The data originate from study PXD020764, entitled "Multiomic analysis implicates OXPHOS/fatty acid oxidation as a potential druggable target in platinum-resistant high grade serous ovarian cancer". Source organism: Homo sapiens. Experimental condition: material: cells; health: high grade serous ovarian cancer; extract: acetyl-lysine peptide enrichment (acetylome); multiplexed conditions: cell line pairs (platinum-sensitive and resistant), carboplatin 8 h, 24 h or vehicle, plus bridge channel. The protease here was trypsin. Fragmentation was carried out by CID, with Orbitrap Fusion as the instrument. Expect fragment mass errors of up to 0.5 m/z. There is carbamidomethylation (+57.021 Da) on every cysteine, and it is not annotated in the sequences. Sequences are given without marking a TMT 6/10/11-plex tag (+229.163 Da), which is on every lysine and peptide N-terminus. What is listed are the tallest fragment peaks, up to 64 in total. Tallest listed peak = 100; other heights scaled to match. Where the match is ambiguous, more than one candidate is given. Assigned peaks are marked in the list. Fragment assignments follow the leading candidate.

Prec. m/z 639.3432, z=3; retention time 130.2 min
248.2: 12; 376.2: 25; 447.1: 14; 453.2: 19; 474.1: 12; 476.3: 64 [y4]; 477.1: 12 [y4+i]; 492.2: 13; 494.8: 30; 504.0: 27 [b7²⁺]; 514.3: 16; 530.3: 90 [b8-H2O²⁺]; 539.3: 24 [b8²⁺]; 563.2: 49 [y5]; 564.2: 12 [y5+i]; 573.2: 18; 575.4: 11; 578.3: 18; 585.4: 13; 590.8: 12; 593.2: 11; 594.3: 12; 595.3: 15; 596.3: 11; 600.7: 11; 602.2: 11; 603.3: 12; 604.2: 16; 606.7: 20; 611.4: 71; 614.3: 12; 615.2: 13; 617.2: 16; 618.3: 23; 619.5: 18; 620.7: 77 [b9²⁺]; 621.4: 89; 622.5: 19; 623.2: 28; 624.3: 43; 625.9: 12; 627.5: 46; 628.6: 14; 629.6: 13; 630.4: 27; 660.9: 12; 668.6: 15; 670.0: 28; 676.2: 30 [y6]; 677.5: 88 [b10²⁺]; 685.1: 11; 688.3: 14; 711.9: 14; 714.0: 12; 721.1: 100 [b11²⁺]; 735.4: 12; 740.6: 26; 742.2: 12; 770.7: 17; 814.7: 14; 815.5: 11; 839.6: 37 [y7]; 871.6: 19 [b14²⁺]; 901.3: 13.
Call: LEAQAYTAYLSGMLR
Estimated confidence: fairly confident, 90%
Modified residues: only the fixed ones | Formula: C83[13C]4H139N20[15N]O25S | Precursor error: +0.1 ppm | Bond coverage: 6 of 14 | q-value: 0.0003 | Organism: Homo sapiens